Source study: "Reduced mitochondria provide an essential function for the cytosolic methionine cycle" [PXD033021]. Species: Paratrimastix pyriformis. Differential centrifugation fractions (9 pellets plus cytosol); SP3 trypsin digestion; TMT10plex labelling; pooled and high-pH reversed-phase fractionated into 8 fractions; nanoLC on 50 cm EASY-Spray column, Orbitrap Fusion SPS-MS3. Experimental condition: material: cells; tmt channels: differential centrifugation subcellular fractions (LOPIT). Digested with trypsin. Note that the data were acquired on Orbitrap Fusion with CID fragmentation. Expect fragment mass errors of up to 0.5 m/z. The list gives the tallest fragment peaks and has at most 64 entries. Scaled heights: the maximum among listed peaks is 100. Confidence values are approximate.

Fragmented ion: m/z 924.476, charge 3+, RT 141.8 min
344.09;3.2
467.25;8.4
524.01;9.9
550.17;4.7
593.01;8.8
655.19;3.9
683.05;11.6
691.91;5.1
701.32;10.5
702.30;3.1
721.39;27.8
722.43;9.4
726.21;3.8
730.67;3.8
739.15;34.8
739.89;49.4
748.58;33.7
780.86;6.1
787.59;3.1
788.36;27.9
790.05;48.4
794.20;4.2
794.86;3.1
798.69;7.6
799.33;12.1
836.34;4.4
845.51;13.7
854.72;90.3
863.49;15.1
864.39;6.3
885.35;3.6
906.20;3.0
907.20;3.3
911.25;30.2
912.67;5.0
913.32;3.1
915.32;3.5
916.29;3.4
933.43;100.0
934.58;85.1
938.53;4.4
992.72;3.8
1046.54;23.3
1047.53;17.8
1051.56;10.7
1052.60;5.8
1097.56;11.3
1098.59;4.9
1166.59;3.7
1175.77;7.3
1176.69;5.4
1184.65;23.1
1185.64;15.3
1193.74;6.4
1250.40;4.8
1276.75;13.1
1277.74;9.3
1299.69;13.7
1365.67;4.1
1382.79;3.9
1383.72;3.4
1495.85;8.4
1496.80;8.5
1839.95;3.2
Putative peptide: [TMT6plex]-IGWDSPPDSPTITELPDGNYLVR
Certainty: 0.99
Runners-up: none found
Mods: a TMT 6/10/11-plex tag on the N-terminus
Elemental formula: C122[13C]4H192N29[15N]O40
Theoretical neutral mass: 2770.4017 Da
Explained intensity: 66%
Bonds covered: 13 of 22
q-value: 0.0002
Source protein: Zymogen granule membrane glycoprotein (PAPYR_1452, A0ABQ8UT05)
Position in protein: 367-389
Precursor neutral mass: 2770.406 Da
Labelled peaks: 467.25 [y8^2], 524.01 [y9^2], 550.17 [y4], 593.01 [b9^2], 683.05 [b11-H2O^2], 691.91 [b11^2], 701.32 [b4], 702.30 [b4+i], 721.39 [y6], 722.43 [y6+i], 748.58 [b12^2], 788.36 [b5], 790.05 [b13-H2O^2], 794.86 [y14^2], 799.33 [b13^2], 836.34 [y7], 854.72 [b14-H2O^2], 863.49 [b14^2], 885.35 [b6], 911.25 [b15-H2O^2], 933.43 [y8], 992.72 [y18^2], 1046.54 [y9], 1047.53 [y9+i], 1097.56 [b8], 1098.59 [b8+i], 1166.59 [b9-H2O], 1184.65 [b9], 1185.64 [b9+i], 1276.75 [y11], 1277.74 [y11+i], 1382.79 [b11], 1383.72 [b11+i], 1495.85 [b12], 1496.80 [b12+i]